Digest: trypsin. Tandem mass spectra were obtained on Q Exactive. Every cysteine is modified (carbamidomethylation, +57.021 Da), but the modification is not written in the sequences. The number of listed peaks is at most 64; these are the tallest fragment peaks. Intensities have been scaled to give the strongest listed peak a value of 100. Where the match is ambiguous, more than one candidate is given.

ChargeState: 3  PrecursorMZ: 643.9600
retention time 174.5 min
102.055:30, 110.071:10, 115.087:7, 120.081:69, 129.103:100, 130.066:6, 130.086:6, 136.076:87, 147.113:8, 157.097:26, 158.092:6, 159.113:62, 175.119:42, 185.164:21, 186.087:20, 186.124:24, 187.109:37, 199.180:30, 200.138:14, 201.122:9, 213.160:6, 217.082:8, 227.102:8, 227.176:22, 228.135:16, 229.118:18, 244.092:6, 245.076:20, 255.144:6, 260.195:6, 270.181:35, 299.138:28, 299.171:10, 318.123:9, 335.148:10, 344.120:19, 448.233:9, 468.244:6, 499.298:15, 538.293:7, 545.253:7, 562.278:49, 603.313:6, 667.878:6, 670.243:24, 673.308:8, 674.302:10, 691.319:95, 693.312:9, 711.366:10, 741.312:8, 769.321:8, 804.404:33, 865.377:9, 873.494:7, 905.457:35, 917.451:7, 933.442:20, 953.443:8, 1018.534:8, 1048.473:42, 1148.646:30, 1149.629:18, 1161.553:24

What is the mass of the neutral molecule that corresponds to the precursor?
In daltons, 1928.858, from (m/z − 1.00728) × 3.

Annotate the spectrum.
175.119 y1; 335.148 y2; 448.233 y3; 562.278 y4; 691.319 y5; 804.404 y6; 933.442 y7; 1048.473 y8; 1161.553 y9; 670.243 b6; 769.321 b7; 158.092 y1-17; 318.123 y2-17; 545.253 y4-17; 673.308 y5-18; 674.302 y5-17; 865.377 b8-17; 299.138 a2; 344.120 int. GGND; 102.055 imm(E); 136.076 imm(Y)

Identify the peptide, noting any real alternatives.
YYGGNDVIDEIENLCR
Confidence in the match: very strong, 99%

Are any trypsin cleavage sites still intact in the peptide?
No, none.

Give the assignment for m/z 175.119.
The signal at m/z 175.119 corresponds to y1, namely the last residue (R), charge 1+.

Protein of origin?
Serine hydroxymethyltransferase (SHCRBa_028_G23_R_30, A0A059Q2Y4, Saccharum hybrid), residues 123 to 138; the same sequence is also encoded elsewhere (other genes: 2).